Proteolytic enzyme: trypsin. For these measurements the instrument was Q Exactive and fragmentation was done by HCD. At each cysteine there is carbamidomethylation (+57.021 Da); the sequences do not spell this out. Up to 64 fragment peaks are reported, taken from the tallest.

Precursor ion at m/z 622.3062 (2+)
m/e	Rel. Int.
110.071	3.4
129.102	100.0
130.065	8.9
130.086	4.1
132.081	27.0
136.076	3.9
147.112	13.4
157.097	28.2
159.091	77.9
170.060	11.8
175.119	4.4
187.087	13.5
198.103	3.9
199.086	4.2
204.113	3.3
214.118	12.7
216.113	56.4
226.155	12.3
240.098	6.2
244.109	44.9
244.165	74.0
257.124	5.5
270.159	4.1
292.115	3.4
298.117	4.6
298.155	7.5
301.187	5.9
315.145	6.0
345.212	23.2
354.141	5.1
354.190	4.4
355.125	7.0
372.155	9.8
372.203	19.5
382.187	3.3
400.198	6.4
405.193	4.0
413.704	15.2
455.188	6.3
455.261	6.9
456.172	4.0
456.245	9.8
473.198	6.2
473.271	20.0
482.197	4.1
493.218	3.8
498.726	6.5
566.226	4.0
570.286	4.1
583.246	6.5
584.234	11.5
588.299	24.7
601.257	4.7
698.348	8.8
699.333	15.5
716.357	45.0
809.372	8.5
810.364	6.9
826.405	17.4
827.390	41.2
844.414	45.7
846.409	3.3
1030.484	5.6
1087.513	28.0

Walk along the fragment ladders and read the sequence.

Precursor neutral mass is 1242.598 Da (m/z 622.3062, charge state 2+).

y ions in order from the C-terminus, measured from water plus a proton (19.018):
y1 147.112: +128.094 = K
y2 244.165: +97.053 = P
y3 345.212: +101.047 = T
y4 473.271: +128.059 = Q
y5 588.299: +115.028 = D
y6 716.357: +128.058 = Q
y7 844.414: +128.057 = Q
y8 1030.484: +186.070 = W
y9 1087.513: +57.029 = G
End of the y ladder to MH+: 156.09 = a gap that may be R, or G + V (this step gives no order)

b ions: N-terminus first, starting mass one proton (1.007):
b? 157.097: +156.090 = a gap that may be R, or G + V (this step gives no order)
b? 214.118: +57.021 = G
b? 400.198: +186.080 = W

Sequence with mass gaps: [156.090 Da]GWQQDQTPK.

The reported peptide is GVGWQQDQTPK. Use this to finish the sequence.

156.090: GV, 156.090 by calculation
The peptide's calculated mass is 1242.599 Da.

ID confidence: 0.99
Fragment assignments:
y1	147.112
y2	244.165
y3	345.212
y4	473.271
y5	588.299
y6	716.357
y7	844.414
y8	1030.484
y9	1087.513
b2	157.097
b3	214.118
b4	400.198
y1-NH3	130.086
y2-H2O	226.155
y4-H2O	455.261
y4-NH3	456.245
y5-H2O	570.286
y6-H2O	698.348
y6-NH3	699.333
y7-H2O	826.405
y7-NH3	827.390
y7-H2O^2	413.704
b4-H2O	382.187
a2	129.102
a4	372.203
internal GW-CO	216.113
internal GW	244.109
internal QQ	257.124
internal WQ	315.145
internal QDQT	473.198
imm(W)	159.091